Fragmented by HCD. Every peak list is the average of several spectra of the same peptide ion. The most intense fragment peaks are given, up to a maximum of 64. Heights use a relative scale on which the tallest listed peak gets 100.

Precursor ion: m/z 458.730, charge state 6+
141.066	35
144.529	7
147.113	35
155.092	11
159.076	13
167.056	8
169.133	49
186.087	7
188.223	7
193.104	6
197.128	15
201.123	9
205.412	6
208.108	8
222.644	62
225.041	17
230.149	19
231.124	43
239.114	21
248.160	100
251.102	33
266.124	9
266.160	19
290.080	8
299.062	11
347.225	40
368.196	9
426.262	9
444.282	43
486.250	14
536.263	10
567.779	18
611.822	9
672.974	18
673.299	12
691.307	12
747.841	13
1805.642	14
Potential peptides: {"ADYEKHKVYAC[Carbamidomethyl]EVTHQGLSSPVTK": "90%"}
Mods: carbamidomethylation on C11
Share of listed intensity explained: 67%
Cleavages seen: 9 of 23
Order not fixed by the main ion series: A1-V8, A10-E12, V13-G17, L18-S19
Ion assignments:
mz,ion
147.113,y1 +K
248.160,y2 +T
347.225,y3 +V
444.282,y4 +P
222.644,y4++
266.160,y5++ +S
486.250,b8++
567.779,b9++ +Y
747.841,b12++ +AC[Carbamidomethyl]E
672.974,b17+++
230.149,y2-H2O
159.076,a2
169.133,internal PV-CO
186.087,internal QG
197.128,internal PV
201.123,internal VT
239.114,internal TH
266.124,internal HQ
290.080,internal C[Carbamidomethyl]E
673.299,b17+++ M+1